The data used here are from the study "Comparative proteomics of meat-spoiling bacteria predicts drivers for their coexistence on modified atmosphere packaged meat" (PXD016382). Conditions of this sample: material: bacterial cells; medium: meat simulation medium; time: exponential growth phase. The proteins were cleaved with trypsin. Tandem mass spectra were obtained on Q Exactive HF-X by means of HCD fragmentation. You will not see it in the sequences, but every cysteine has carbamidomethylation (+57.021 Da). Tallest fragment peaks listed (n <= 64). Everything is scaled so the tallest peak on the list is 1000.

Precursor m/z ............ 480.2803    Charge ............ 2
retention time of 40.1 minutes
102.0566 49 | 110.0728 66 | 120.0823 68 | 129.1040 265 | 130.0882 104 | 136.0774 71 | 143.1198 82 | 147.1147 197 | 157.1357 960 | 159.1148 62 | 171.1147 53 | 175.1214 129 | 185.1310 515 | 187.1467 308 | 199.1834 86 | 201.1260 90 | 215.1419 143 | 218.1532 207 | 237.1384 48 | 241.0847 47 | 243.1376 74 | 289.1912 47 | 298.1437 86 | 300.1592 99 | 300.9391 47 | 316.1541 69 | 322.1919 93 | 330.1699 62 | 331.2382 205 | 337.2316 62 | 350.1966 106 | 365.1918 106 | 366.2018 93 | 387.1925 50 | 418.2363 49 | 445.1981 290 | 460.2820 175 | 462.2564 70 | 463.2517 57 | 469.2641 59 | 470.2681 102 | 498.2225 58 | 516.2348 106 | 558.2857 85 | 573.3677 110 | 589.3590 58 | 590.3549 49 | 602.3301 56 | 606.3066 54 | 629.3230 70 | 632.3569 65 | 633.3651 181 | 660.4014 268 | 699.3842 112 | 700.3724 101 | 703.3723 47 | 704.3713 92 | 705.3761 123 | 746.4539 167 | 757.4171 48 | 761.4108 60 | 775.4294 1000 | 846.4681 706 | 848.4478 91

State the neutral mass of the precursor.
Taking the proton mass 1.00728 off the m/z and then multiplying by 2 gives 958.546 Da.

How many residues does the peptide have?
The peptide is 9 residues long.

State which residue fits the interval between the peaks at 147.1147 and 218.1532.
The residue matching the gap of 71.0385 is alanine (A), residue mass 71.0371.

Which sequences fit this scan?
LADSIEIAK (prob. 0.99)

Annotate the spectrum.
102.0566 [imm. E] | 129.1040 [y(1)-H2O] | 130.0882 [y(1)-NH3] | 147.1147 [y(1)] | 157.1357 [a(2)] | 185.1310 [b(2)] | 201.1260 [y(2)-NH3] | 215.1419 [int IE-CO] | 218.1532 [y(2)] | 243.1376 [int IE] | 298.1437 [int DSI-H2O] | 300.1592 [b(3)] | 316.1541 [int DSI] | 322.1919 [y(6)-NH3++] | 330.1699 [int SIE] | 331.2382 [y(3)] | 387.1925 [b(4)] | 445.1981 [int DSIE] | 460.2820 [y(4)] | 573.3677 [y(5)] | 629.3230 [b(6)] | 660.4014 [y(6)] | 757.4171 [y(7)-H2O] | 775.4294 [y(7)] | 846.4681 [y(8)]

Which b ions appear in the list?
b2, b3, b4 and b6.

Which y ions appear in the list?
y1, y2, y3, y4, y5, y6, y7 and y8.